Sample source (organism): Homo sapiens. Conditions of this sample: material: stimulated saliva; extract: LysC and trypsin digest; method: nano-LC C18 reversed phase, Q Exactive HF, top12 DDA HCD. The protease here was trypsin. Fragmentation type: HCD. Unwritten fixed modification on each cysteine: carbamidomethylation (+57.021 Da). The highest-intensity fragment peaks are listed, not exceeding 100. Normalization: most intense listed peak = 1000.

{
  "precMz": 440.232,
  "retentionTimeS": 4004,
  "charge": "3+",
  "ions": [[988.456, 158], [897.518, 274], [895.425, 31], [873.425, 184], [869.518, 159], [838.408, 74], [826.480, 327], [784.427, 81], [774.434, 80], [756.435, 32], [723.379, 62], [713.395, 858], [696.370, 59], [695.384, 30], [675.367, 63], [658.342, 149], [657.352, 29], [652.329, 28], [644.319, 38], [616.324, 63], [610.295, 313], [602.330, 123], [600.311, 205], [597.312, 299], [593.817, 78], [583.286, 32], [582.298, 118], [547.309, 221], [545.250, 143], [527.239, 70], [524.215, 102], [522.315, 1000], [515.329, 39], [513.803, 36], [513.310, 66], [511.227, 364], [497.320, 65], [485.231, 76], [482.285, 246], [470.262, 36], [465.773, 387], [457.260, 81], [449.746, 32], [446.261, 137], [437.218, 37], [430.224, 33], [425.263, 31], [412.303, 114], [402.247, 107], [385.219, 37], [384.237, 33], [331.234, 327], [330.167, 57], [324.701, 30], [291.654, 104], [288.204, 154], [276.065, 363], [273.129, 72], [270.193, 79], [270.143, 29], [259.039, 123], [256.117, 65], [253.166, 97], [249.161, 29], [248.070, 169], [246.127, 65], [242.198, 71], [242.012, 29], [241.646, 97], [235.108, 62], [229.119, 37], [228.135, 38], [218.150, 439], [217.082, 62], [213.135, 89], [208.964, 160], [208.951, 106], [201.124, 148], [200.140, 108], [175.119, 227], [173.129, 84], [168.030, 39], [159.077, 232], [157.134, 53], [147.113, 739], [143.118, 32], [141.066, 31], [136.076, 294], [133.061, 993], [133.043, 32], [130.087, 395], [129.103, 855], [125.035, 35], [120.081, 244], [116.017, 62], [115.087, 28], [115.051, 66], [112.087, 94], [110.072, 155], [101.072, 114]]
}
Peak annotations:
m/z 147.113: y1 +K
m/z 218.150: y2 +A
m/z 331.234: y3 +L
m/z 446.261: y4 +D
m/z 547.309: y5 +T
m/z 675.367: y6 +Q
m/z 774.434: y7 +V
m/z 465.773: y8++ +R
m/z 522.315: y9++ +I
m/z 602.330: y10++ +C
m/z 276.065: b2 +DC
m/z 545.250: b4 +IR
m/z 273.129: b4++
m/z 644.319: b5 +V
m/z 873.425: b7 +QT
m/z 437.218: b7++
m/z 988.456: b8 +D
m/z 129.103: y1-H2O
m/z 130.087: y1-NH3
m/z 200.140: y2-H2O
m/z 201.124: y2-NH3
m/z 657.352: y6-H2O
m/z 658.342: y6-NH3
m/z 457.260: y8-NH3++
m/z 513.310: y9-H2O++
m/z 513.803: y9-NH3++
m/z 593.817: y10-NH3++
m/z 527.239: b4-H2O
m/z 248.070: a2
m/z 616.324: a5
m/z 330.167: TDL internal
m/z 384.237: RVQ internal
m/z 430.224: CIR internal
m/z 497.320: IRVQ internal
m/z 101.072: imm Q
m/z 112.087: imm R-NH3
m/z 133.043: imm C(cam)
ID: DCIRVQTDLAK (confidence 0.99)
Modified residues: only the fixed ones
Calculated monoisotopic mass: 1317.6711 Da
Intensity explained: 47%
Bonds covered: 10 of 10
From protein: Alpha-2-macroglobulin-like protein 1 (A2ML1, A8K2U0)
Observed mass: 1317.674 Da
Order not shown by the fragments: none